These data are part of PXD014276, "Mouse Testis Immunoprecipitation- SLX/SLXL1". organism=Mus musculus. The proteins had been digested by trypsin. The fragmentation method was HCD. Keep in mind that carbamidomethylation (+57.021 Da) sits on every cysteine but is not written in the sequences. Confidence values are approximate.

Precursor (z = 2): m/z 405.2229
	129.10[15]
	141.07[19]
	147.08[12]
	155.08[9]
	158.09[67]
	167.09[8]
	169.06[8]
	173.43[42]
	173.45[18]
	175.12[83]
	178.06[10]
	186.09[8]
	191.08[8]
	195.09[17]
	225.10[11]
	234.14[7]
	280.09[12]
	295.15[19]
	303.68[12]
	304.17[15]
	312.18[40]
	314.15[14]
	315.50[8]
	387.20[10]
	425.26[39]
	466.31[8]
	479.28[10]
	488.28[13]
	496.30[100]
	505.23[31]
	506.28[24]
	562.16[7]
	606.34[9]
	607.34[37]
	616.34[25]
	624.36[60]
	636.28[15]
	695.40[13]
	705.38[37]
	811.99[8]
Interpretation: NAQALHR
P(correct): 99%
Matched intensity: 56%
Bonds covered: 6 of 6
Annotation: 158.09 a2+; 169.06 b2-NH3+; 175.12 y1+; 186.09 b2+; 295.15 y2-NH3+; 304.17 y5-NH3++; 312.18 y2+; 314.15 b3+; 425.26 y3+; 479.28 y4-NH3+; 496.30 y4+; 607.34 y5-NH3+; 624.36 y5+; 695.40 y6+